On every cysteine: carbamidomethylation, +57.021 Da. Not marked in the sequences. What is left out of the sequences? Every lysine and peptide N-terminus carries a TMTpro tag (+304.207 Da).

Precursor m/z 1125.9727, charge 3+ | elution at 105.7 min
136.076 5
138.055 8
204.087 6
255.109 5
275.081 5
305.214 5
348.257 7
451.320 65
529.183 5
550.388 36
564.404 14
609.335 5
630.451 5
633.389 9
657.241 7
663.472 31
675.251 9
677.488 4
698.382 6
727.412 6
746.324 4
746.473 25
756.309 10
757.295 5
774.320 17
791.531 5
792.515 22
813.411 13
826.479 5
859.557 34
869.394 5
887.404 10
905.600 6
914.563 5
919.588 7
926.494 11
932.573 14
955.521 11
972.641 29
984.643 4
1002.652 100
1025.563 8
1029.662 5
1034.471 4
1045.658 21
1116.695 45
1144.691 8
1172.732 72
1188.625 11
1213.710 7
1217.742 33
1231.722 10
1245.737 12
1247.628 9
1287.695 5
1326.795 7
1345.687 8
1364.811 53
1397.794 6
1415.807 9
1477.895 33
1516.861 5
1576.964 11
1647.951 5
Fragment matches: y1 +K = 451.320, y2 +L = 564.404, y3 +I = 677.488, y4 +N = 791.531, y5 +Q = 919.588, y8 +PGV = 1172.732, b3 +TNI = 633.389, b4 +I = 746.473, b5 +L = 859.557, b6 +L = 972.641, b7 +G = 1029.662, b8 +D = 1144.691, b9 +S = 1231.722, b12 +IGD = 1516.861, b9-H2O = 1213.710, b10-H2O = 1326.795, a8 = 1116.695, int. PGVQNI = 609.335, intact tag = 305.214
Possible sequences:
1. TNIILLGDSIGDLTMADGVPGVQNILK	0.99
Modifications: only the fixed ones
Molecular formula: C137[13C]14H257N33[15N]4O46S
Matched intensity: 37%
Bond coverage: 14 of 26
Taxon: Rattus norvegicus

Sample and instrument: The sample was prepared from Rattus norvegicus. Experimental condition: material: hippocampus; time: aged (70 weeks old at start); tmt mix: ethanol gavage and water gavage rats; fraction: 10. The peptides come from proteins digested with trypsin. MS used: Q Exactive HF.